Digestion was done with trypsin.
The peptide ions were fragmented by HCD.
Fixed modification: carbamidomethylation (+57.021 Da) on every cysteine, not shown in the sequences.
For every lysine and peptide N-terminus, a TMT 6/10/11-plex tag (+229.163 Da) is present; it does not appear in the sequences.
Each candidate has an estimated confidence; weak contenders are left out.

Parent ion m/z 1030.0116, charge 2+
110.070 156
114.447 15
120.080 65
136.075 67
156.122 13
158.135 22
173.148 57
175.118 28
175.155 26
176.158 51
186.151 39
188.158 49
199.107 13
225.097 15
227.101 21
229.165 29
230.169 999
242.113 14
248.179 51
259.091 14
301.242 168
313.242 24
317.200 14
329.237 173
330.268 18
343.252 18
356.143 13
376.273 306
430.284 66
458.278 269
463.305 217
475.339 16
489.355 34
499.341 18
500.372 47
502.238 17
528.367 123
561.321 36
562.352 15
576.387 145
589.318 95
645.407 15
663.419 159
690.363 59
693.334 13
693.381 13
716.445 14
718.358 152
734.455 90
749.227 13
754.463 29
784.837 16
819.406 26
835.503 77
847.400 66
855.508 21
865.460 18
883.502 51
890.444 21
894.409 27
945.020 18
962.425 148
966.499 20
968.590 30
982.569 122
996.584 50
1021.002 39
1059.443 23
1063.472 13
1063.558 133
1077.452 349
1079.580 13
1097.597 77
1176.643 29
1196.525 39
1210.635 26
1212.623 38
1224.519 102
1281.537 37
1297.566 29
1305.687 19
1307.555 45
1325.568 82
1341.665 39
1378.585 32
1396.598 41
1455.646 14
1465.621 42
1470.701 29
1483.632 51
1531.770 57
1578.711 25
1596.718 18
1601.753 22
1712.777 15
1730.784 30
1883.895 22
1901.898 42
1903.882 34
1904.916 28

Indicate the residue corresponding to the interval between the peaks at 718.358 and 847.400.
The gap amounts to 129.042; the matching residue is glutamate (E) at residue mass 129.043.

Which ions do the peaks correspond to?
376.273 y1, 463.305 y2, 576.387 y3, 663.419 y4, 734.455 y5, 835.503 y6, 982.569 y7, 1097.597 y8, 1212.623 y9, 1341.665 y10, 1470.701 y11, 1601.753 y12, 1730.784 y13, 329.237 b1, 458.278 b2, 589.318 b3, 718.358 b4, 847.400 b5, 962.425 b6, 1077.452 b7, 1224.519 b8, 1325.568 b9, 1396.598 b10, 1483.632 b11, 1596.718 b12, 645.407 y4-H2O, 716.445 y5-H2O, 1079.580 y8-H2O, 1712.777 y13-H2O, 1059.443 b7-H2O, 1307.555 b9-H2O, 1378.585 b10-H2O, 1465.621 b11-H2O, 1578.711 b12-H2O, 301.242 a1, 430.284 a2, 561.321 a3, 690.363 a4, 819.406 a5, 1196.525 a8, 1297.566 a9, 1455.646 a11, 1021.002 parent-H2O 2+, 259.091 int. EE, 120.080 Imm-F, 230.169 whole tag

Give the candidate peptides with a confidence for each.
- VEMEEDDFTASLSK | 99%

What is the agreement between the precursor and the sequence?
Calculated m/z 1030.0189 implies an error of -7.1 ppm.

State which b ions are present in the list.
b1, b2, b3, b4, b5, b6, b7, b8, b9, b10, b11 and b12.

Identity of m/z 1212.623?
The peak at m/z 1212.623 is assigned to y9, which represents the last 9 residues (DDFTASLSK), charge 1+.

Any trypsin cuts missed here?
The peptide contains none.